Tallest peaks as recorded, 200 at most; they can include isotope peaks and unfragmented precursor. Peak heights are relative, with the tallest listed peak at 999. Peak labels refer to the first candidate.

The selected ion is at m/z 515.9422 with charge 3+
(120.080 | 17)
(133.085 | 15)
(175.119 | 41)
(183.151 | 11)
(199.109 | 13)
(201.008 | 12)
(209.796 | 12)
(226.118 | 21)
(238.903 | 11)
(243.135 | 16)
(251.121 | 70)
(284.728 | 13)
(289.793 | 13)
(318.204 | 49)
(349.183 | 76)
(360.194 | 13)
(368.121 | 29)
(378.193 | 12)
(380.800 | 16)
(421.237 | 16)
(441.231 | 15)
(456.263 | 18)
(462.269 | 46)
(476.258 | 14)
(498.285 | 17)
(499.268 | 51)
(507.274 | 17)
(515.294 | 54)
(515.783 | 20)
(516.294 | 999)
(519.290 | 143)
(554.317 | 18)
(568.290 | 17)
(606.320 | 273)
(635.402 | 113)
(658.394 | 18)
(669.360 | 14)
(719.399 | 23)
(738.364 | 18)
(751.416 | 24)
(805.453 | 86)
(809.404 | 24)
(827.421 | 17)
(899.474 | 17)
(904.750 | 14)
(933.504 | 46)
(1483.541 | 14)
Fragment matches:
y6: 606.320
y5: 519.290
y3: 349.183
y4: 462.269
y1: 175.119
b8-H2O: 809.404
y7: 719.399
b7-H2O: 738.364
b5: 554.317
b8: 827.421
int(EI): 243.135
b4: 441.231
b2: 199.109
Leading candidate: TPEILDSALSGLSSR
Confidence: 0.99
Elemental formula: C65H112N18O25
Mass error: +0.1 ppm
Observed mass: 1544.805 Da
Stretches of unproven order: T1-P2, E3-I4, D6-A8

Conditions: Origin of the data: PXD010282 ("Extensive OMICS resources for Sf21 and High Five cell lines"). Species in the dataset: Spodoptera frugiperda and Trichoplusia ni. Sample conditions: strain: High Five; material: cells; extract: tryptic peptides, high pH reversed-phase prefractionated; method: MaxQuant Andromeda peak list, HCD FTMS. Peptides were generated by digestion with trypsin. The software merged each recognised isotope cluster into one peak at charge 1.